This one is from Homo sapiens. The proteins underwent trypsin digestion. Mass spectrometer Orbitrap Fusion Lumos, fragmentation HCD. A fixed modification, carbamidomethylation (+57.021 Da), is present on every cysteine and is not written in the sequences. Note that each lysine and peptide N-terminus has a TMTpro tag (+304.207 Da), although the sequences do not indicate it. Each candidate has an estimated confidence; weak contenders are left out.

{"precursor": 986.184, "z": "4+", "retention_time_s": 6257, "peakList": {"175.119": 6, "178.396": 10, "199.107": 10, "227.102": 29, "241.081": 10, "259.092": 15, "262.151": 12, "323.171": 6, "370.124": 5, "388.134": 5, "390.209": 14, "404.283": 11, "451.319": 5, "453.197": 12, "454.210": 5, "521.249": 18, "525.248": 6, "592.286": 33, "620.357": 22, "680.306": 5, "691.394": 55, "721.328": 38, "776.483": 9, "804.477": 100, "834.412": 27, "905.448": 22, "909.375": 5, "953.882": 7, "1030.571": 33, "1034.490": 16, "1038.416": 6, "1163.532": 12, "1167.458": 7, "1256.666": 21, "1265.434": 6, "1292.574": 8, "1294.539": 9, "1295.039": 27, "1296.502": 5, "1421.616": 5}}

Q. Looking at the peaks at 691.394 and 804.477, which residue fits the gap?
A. The distance between the peaks is 113.083, which fits the residue mass of leucine or isoleucine (L/I), 113.084.

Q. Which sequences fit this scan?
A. {"VTDALPEPEPPGAMAAS[Phospho]EDEEEEEEALEAMQSR": "confident, 99%"}

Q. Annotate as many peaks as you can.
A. b5 at 804.477, b4 at 691.394, y6 at 721.328, b7 at 1030.571, y5 at 592.286, PE internal at 227.102, y7 at 834.412, y24-H3PO4(2+) 13C at 1295.039, y8 at 905.448, b3 at 620.357, b9 at 1256.666, y4 at 521.249, y9 at 1034.490, EE internal at 259.092, y3 at 390.209, y10 at 1163.532, y2 at 262.151, PEPE internal at 453.197, b1 at 404.283, PE-CO internal at 199.107, EE-H2O internal at 241.081, a5 at 776.483, y24-H3PO4(2+) at 1294.539, y11 at 1292.574, y16-NH3(2+) at 953.882, PPGA internal at 323.171, y1 at 175.119, PPGAMA internal at 525.248, y12 at 1421.616, EEE internal at 388.134, EEE-H2O internal at 370.124, PPGAM internal at 454.210

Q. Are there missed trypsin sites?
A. None present.

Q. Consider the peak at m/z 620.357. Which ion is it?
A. The ion observed at m/z 620.357 is b3. It represents the first 3 residues (VTD), charge 1+.

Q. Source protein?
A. Charged multivesicular body protein 3 (CHMP3, Q9Y3E7), residues 184 to 216.